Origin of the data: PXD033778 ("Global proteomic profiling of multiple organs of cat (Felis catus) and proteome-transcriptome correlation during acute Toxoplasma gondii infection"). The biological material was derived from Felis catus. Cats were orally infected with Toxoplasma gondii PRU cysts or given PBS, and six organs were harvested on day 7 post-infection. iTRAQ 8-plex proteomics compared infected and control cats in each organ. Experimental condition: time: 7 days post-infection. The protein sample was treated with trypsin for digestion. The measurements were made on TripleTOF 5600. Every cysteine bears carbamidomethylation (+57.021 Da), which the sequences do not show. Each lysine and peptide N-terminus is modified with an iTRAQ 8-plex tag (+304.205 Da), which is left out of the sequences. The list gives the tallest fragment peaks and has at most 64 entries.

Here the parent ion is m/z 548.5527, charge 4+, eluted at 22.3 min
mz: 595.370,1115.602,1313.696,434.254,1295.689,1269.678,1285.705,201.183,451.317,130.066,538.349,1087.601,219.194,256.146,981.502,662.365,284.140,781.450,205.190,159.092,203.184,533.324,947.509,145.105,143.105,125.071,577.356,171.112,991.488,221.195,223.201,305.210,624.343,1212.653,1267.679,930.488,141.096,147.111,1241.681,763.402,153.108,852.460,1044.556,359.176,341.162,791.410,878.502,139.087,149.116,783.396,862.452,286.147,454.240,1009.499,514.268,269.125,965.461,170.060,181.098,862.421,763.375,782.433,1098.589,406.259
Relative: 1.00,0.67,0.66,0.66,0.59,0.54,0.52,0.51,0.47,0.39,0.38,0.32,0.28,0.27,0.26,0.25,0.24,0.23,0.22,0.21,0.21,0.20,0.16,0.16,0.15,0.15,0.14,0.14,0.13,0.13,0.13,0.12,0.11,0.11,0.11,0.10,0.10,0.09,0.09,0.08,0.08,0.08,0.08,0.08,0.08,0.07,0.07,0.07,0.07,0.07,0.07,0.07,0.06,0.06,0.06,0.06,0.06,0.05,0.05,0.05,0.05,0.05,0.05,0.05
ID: EVEERPAPTPWGSK
Probability correct: 0.99
Mods: only the fixed ones
Elemental formula: C84[13C]14H155N25[15N]2O29
Monoisotopic mass: 2190.1894 Da
Error: -3.5 ppm
Share of listed intensity explained: 61%
Bond coverage: 13 of 13
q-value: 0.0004
From protein: Actin-related protein 2/3 complex subunit (ARPC1B, A0ABI7WC40)
Position in protein: 159-172
Species: Felis catus
Neutral mass: 2190.182 Da
Labelled peaks: 159.09 (imm(W)); 256.15 (int PW-CO); 284.14 (int PW); 305.21 (whole tag); 341.16 (int PWG); 406.26 (a1); 434.25 (b1); 451.32 (y1); 454.24 (int ERPA); 514.27 (b6-NH3^2); 533.32 (b2); 538.35 (y2); 577.36 (y3-H2O); 595.37 (y3); 662.37 (b3); 781.45 (y4); 791.41 (b4); 878.50 (y5); 930.49 (b5-NH3); 947.51 (b5); 1044.56 (b6); 1087.60 (a7); 1115.60 (b7); 1212.65 (b8); 1285.71 (a9); 1295.69 (b9-H2O); 1313.70 (b9)